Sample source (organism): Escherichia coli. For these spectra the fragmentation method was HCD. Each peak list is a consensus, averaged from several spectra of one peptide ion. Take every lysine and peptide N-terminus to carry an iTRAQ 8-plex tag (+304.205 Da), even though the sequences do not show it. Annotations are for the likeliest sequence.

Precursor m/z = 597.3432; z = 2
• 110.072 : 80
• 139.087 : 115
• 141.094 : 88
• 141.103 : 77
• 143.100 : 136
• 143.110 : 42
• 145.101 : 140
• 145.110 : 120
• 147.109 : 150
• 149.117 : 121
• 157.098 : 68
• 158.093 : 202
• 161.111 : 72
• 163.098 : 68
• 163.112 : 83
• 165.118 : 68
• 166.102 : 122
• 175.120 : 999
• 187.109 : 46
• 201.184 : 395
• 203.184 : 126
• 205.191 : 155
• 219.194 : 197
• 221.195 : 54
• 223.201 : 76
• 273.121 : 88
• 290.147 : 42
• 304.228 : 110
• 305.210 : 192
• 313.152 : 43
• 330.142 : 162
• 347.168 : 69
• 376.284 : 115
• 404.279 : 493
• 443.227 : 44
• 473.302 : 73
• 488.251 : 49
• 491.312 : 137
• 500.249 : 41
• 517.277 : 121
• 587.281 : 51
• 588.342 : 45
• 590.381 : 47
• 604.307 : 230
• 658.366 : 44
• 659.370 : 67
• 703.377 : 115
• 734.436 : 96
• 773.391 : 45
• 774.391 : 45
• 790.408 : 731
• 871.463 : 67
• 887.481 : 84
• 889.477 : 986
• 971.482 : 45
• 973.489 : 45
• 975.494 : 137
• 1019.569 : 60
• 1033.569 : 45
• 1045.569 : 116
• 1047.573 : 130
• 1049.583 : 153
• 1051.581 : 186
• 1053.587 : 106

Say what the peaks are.
y1-NH3 (158.093); y1 (175.120); int. SV (187.109); y2-NH3 (273.121); y2 (290.147); intact tag (305.210); y3-NH3 (330.142); y3 (347.168); a1 (376.284); b1 (404.279); y4-NH3 (443.227); b2-H2O (473.302); b2 (491.312); y5-NH3 (500.249); y5 (517.277); y6-NH3 (587.281); p-H2O^2 (588.342); b3 (590.381); y6 (604.307); y7 (703.377); b5 (734.436); y8-NH3 (773.391); y8-NH3 M+1 (774.391); y8 (790.408); b8 (1019.569)

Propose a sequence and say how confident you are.
VSVSGLGDR
Match confidence: firm
Alternatives: none

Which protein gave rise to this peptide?
Putative glucose-6-phosphate 1-epimerase (yeaD, P39173), residues 175 to 183.

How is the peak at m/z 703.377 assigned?
m/z 703.377 is assigned as y7, that is, the last 7 residues (VSGLGDR), charge 1+.

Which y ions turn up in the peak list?
y1, y2, y3, y5, y6, y7 and y8.